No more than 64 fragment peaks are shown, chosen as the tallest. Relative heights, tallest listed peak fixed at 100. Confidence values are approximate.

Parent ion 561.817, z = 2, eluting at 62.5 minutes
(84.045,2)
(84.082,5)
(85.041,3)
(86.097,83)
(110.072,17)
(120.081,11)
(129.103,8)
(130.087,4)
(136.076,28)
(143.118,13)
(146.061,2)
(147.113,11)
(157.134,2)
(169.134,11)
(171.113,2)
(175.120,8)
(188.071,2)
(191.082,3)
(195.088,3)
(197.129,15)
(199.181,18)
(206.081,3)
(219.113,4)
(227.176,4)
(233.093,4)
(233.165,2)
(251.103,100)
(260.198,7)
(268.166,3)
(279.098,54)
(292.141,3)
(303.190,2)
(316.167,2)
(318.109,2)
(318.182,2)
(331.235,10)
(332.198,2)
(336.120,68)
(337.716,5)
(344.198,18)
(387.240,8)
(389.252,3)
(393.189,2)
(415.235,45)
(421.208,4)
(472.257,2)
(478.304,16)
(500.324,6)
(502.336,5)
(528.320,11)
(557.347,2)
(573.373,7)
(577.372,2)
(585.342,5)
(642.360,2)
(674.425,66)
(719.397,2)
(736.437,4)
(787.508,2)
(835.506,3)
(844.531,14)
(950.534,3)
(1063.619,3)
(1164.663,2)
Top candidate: DYGIPVFAIK (99%)
Theoretical neutral mass: 1121.6121 Da; Explained intensity: 81%; Bond coverage: 8 of 9; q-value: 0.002; Observed mass: 1121.619 Da
Annotation: y_1 (147.113), y_2 (260.198), y_3 (331.235), y_4 (478.304), y_5 (577.372), y_6 (674.425), y_6^2 (337.716), y_7 (787.508), y_8 (844.531), b_2 (279.098), b_3 (336.120), y_1-H2O (129.103), y_1-NH3 (130.087), b_3-H2O (318.109), a_2 (251.103), internal-GI-CO (143.118), internal-PV-CO (169.134), internal-GI (171.113), internal-PV (197.129), internal-FA (219.113), internal-GIP (268.166), internal-VFA (318.182), internal-FAI (332.198), internal-PVF (344.198), internal-PVFA (415.235), internal-PVFAI (528.320), K-NH3 immonium (84.082), L/I immonium (86.097), F immonium (120.081), Y immonium (136.076)

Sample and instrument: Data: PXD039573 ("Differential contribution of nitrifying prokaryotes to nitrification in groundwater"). Experimental condition: material: groundwater filter biomass (0.2 µm); setting: karstic carbonate rock aquifer groundwater; extract: phenol-chloroform protein extract, in-gel tryptic digest. Digest: trypsin. MS/MS on Q Exactive HF, fragmentation by HCD.